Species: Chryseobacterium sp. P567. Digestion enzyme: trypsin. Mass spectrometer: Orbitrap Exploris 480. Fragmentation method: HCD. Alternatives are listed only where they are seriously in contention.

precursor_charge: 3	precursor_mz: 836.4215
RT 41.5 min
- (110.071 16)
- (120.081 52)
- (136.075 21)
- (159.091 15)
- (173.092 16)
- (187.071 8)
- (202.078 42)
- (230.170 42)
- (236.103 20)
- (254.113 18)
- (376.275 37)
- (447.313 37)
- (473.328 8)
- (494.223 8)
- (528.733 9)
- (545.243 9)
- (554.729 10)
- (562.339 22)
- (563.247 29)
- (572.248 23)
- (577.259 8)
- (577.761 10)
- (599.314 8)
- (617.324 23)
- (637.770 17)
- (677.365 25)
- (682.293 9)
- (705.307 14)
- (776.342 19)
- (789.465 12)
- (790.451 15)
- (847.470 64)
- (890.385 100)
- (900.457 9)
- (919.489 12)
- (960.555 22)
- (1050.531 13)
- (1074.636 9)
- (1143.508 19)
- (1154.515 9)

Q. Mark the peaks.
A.
376.275 y1
447.313 y2
562.339 y3
677.365 y4
790.451 y5
847.470 y6
960.555 y7
705.307 b4
776.342 b5
890.385 b6
187.071 internal DA
230.170 whole tag

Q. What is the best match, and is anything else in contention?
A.
* (tmt)-EAC(cam)DANPSSMAAILGLDDAK(tmt) 99%

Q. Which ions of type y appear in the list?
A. y1, y2, y3, y4, y5, y6 and y7.

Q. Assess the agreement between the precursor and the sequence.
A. The calculated m/z is 836.4222, so the error is -0.9 ppm.